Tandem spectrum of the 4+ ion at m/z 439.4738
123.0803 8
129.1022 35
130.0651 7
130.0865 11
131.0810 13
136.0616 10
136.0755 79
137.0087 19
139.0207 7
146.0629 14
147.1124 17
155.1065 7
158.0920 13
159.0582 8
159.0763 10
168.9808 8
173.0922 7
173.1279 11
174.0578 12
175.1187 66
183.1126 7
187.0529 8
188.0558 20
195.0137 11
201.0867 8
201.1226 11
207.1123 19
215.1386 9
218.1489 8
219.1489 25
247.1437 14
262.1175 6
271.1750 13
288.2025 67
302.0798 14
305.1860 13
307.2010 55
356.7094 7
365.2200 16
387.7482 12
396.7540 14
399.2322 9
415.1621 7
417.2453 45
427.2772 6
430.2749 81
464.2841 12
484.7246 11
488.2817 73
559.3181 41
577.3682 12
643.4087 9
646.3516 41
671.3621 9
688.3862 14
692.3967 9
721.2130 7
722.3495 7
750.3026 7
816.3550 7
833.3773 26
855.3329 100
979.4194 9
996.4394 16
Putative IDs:
#1 VFDKDGNGYISAAELR 99%
Mods: none
Elemental formula: C77H119N21O26
Monoisotopic mass: 1753.8635 Da
Precursor mass error: +1.5 ppm
Backbone bonds with an ion: 9 of 15
Annotation:
| m/z | ion |
|---|---|
| 175.1187 | y1 |
| 288.2025 | y2 |
| 417.2453 | y3 |
| 488.2817 | y4 |
| 559.3181 | y5 |
| 646.3516 | y6 |
| 247.1437 | b2 |
| 833.3773 | b8 |
| 996.4394 | b9 |
| 158.0920 | y1-NH3 |
| 271.1750 | y2-NH3 |
| 399.2322 | y3-H2O |
| 816.3550 | b8-NH3 |
| 979.4194 | b9-NH3 |
| 219.1489 | a2 |
| 131.0810 | int(SA-CO) |
| 159.0763 | int(SA) |
| 173.0922 | int(AE-CO) |
| 173.1279 | int(IS-CO) |
| 183.1126 | int(IS-H2O) |
| 201.0867 | int(AE) |
| 201.1226 | int(IS) |
| 136.0755 | imm(Y) |

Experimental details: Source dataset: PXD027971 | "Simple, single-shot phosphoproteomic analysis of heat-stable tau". Species listed for the study: Macaca mulatta and Rattus norvegicus. Sample conditions: material: dorsolateral prefrontal cortex; time: 25.3 years of age; age group: aged; extract: heat-stable fraction, total lysate (unenriched). Digestion protease: trypsin. Acquired on Q Exactive.